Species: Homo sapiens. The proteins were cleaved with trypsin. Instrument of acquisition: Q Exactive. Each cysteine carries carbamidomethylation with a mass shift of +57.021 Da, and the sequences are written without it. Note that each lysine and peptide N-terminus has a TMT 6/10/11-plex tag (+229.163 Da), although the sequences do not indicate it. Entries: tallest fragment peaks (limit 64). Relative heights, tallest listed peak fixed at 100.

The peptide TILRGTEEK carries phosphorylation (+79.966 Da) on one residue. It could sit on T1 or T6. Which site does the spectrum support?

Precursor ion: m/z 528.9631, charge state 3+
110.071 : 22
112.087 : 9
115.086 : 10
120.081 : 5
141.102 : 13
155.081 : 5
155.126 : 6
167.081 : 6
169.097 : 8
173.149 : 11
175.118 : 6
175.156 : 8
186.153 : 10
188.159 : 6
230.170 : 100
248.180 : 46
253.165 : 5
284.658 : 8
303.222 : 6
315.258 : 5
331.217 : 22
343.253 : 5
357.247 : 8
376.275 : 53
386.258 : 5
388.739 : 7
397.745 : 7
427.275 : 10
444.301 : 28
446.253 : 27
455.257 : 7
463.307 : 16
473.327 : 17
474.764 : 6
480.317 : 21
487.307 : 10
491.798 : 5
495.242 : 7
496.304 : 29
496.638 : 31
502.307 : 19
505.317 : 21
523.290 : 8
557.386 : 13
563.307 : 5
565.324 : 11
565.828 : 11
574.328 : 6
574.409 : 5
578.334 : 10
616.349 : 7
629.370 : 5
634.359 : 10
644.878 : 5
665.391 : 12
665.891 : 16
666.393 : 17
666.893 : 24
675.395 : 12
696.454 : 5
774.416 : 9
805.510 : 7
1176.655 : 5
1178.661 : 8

T6 is the modified position, so the peptide reads TILRGT(ph)EEK. When tested against b1 at 331.217, b2 at 444.301 and b3 at 557.386, the placement at T6 holds and the placement at T1 does not.

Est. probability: 99%
Annotation:
immonium R-17	112.09
cleaved tag	230.17
y2(2+)	253.17
a1	303.22
b1	331.22
b4(2+)	357.25
y1	376.28
b6-98(2+)	427.28
b2	444.30
y2-18	487.31
b7-98(2+)	491.80
precursor-98(3+)	496.30
precursor-98(3+) 13C	496.64
y2	505.32
precursor-17(3+)	523.29
b3	557.39
y3-18	616.35
y3	634.36
b4-17	696.45
y5-98	774.42